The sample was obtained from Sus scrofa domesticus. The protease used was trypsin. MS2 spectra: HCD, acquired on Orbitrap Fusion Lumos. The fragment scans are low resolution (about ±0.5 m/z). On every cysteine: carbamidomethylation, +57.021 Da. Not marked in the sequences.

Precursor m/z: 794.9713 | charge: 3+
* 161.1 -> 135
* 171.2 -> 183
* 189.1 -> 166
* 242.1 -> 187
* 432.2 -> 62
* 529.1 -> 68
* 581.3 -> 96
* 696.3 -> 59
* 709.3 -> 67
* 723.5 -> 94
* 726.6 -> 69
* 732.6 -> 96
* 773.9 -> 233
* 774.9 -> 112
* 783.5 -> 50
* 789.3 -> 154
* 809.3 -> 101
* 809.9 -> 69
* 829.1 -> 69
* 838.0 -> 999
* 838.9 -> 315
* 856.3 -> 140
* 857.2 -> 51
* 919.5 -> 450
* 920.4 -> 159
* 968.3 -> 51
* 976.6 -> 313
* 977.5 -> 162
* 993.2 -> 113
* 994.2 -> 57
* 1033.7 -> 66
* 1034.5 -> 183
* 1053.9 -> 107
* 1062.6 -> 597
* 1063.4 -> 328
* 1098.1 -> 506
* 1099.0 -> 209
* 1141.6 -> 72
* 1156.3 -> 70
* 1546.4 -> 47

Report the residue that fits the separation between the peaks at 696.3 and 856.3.
A residue mass of 160.0, that of cysteine (C) with carbamidomethylation, matches the observed gap of 160.0.

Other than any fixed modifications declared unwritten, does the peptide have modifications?
No, nothing to report.

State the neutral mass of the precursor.
Using (m/z − 1.00728) × 3, the mass is 2381.892 Da.

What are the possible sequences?
TSAGDNYGATCEYHCDGGYER [99%]

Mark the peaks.
a2 161.1; b2-H2O 171.2; b2 189.1; b3-H2O 242.1; b5 432.2; b6-NH3 529.1; y5 581.3; y6 696.3; b7 709.3; y11^2+ 723.5; y19^3+ 732.6; y12^2+ 773.9; parent-H2O^3+ 789.3; y13^2+ or a9 809.3; y14^2+ 838.0; y7 856.3; y7 isotope 857.2; y15^2+ 919.5; y16^2+ 976.6; y8 993.2; y8 isotope 994.2; y17^2+ 1033.7; y18^2+ 1062.6; y19^2+ 1098.1; y20^2+ 1141.6; y9 1156.3; y12 1546.4

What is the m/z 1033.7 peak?
You are looking at y17^2+ at m/z 1033.7, which corresponds to the last 17 residues (DNYGATCEYHCDGGYER), charge 2+.